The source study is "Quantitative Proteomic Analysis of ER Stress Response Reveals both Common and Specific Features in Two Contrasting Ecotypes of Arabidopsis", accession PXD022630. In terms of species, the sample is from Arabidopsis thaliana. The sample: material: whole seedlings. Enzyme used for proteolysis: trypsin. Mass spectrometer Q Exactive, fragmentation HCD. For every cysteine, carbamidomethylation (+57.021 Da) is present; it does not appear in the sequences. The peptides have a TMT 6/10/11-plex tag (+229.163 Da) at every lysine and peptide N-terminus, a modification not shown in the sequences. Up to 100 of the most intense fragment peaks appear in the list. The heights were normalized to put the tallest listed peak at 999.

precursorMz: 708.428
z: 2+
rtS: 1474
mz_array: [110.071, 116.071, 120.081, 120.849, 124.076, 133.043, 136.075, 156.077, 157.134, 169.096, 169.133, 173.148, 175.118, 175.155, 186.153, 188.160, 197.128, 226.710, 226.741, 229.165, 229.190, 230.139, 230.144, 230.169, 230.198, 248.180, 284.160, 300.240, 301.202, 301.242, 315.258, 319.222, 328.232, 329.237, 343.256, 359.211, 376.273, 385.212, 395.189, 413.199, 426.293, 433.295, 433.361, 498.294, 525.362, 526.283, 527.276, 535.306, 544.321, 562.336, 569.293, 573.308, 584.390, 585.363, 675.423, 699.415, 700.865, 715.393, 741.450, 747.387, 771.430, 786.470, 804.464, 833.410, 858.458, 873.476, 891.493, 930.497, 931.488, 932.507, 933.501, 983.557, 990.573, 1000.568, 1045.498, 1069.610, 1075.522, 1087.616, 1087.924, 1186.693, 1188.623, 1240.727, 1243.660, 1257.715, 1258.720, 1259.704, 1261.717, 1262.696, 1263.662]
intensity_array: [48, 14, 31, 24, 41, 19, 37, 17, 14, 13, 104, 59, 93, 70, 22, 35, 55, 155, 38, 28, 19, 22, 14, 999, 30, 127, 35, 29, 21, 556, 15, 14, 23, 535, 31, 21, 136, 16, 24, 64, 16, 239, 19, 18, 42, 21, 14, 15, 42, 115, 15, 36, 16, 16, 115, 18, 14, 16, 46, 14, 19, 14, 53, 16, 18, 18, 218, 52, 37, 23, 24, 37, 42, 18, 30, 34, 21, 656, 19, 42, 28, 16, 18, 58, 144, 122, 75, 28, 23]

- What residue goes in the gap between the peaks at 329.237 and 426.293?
  Difference 97.056, in line with proline (P) (residue mass 97.053).

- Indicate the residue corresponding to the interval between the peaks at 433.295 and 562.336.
  Measured gap 129.041 versus residue mass 129.043: a match to glutamate (E).

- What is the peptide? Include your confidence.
  1. VPVSELEGK	confident

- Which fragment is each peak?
  230.169 = tag ion; 1087.616 = y8; 301.242 = a1; 329.237 = b1; 433.295 = y2; 891.493 = y6; 376.273 = y1; 675.423 = y4; 562.336 = y3; 169.133 = internal PV-28; 413.199 = internal PVSE; 197.128 = internal PV; 804.464 = y5; 544.321 = y8^2; 990.573 = y7; 525.362 = b3; 983.557 = b7; 284.160 = internal PVS; 1069.610 = y8-18; 526.283 = internal PVSEL; 699.415 = precursor-18^2; 873.476 = y6-18; 426.293 = b2; 535.306 = y8-18^2

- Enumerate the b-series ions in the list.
  b1, b2, b3 and b7.

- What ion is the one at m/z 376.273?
  The ion y1 accounts for m/z 376.273: the last residue (K), charge 1+.

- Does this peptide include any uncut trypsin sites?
  No, none.

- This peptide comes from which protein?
  Probable nucleoredoxin 1 (At1g60420, O80763), residues 196 to 204 (not unique: other genes encoding it, 2).